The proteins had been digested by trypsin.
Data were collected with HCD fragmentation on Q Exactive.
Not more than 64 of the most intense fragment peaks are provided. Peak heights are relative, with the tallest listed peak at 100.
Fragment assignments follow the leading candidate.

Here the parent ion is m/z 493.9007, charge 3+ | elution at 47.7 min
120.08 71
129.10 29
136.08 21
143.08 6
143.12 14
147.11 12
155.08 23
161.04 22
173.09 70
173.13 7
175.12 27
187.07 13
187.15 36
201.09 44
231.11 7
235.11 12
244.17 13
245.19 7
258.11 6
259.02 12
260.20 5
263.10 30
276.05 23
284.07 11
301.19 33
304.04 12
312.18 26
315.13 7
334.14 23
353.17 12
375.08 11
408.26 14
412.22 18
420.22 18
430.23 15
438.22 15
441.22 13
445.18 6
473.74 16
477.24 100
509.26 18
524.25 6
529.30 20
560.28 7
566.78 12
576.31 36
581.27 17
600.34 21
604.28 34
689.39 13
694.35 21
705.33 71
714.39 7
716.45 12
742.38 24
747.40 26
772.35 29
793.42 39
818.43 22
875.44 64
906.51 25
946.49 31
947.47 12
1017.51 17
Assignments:
ion	m/z
y1	175.12
y2	312.18
y3	441.22
y4	604.28
y5	705.33
y5 2+	353.17
y7	875.44
y7 2+	438.22
y8 2+	473.74
y9	1017.51
y9 2+	509.26
y10 2+	566.78
b2	201.09
b4-H2O	445.18
a2	173.09
int AA	143.08
int DA	187.07
int FD-CO	235.11
int DAA	258.11
int FD	263.10
int DAAG	315.13
int FDA	334.14
imm. F	120.08
imm. Y	136.08
Peptide call: AEFDAAGLTYEHR
Confidence in the match: high
Competing matches: none close
PTMs: none; Mass error: +0.9 ppm; Share of listed intensity explained: 44%; Bonds covered: 10 of 12; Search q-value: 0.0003
Probably co-isolated: SQIHDIVLVGGSTR (3+), giving y4 420.22, y5 477.24, y6 576.31, b5 581.27, y7 689.39, b6 694.35, b7 793.42, b8 906.51